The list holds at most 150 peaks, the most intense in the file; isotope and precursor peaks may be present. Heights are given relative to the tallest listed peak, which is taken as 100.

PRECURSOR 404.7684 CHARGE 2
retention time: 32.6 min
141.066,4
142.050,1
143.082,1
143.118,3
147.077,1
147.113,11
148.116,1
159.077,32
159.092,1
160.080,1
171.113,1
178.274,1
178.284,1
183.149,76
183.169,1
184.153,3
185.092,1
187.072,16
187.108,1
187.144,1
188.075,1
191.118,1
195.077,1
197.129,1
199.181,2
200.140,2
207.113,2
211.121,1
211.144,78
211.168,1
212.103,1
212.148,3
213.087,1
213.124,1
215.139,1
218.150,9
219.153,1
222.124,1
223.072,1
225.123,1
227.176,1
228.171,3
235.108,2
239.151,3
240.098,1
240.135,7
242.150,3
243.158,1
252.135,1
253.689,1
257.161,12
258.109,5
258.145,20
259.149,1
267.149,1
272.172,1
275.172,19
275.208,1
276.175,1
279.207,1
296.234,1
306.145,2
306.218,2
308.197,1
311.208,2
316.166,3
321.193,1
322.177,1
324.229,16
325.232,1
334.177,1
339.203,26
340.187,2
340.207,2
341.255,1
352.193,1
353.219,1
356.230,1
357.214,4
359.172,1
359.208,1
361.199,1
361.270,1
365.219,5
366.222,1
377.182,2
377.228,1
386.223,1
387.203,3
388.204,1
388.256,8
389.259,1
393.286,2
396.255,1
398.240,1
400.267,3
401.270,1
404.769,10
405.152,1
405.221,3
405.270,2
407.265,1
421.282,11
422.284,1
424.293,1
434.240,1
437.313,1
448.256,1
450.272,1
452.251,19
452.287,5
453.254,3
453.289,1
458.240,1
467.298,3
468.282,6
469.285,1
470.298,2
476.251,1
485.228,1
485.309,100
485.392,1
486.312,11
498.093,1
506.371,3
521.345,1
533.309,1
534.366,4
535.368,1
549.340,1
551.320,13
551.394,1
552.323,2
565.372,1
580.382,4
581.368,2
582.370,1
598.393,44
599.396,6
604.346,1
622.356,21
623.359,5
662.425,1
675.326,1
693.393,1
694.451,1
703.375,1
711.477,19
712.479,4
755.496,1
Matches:
  PLIPLQK	0.90
Modifications: none
Chemical formula: C39H69N9O9
Mass error: +0.5 ppm
Matched intensity: 69%
Residues whose order the peaks leave open: none
Peak assignments:
147.113 y1
148.116 y1 13C
183.149 a2
184.153 a2 13C
199.181 internal LI-CO
211.144 b2
212.148 b2 13C
227.176 internal LI
242.150 internal LQ
243.158 y4^2
257.161 y2-H2O
258.145 y2-NH3
259.149 y2-NH3 13C
275.172 y2
276.175 y2 13C
296.234 a3
306.218 b3-H2O
324.229 b3
325.232 b3 13C
339.203 internal PLQ
340.207 internal PLQ 13C
388.256 y3
389.259 y3 13C
393.286 a4
396.255 precursor-NH3^2
404.769 precursor^2
405.270 precursor^2 13C
421.282 b4
422.284 b4 13C
437.313 internal LIPL
452.287 internal IPLQ
453.289 internal IPLQ 13C
467.298 y4-H2O
468.282 y4-NH3
469.285 y4-NH3 13C
485.309 y4
486.312 y4 13C
506.371 a5
534.366 b5
535.368 b5 13C
581.368 y5-NH3
582.370 y5-NH3 13C
598.393 y5
599.396 y5 13C
662.425 b6
694.451 y6-NH3
711.477 y6
712.479 y6 13C

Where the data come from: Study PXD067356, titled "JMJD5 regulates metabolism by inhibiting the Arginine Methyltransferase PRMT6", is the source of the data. Species listed for the study: Homo sapiens and Mus musculus. Recorded for this sample: genotype: JMJD5 wild type. Proteolytic enzyme: trypsin. The mass spectrometer used was Orbitrap Fusion Lumos, with HCD as the fragmentation method.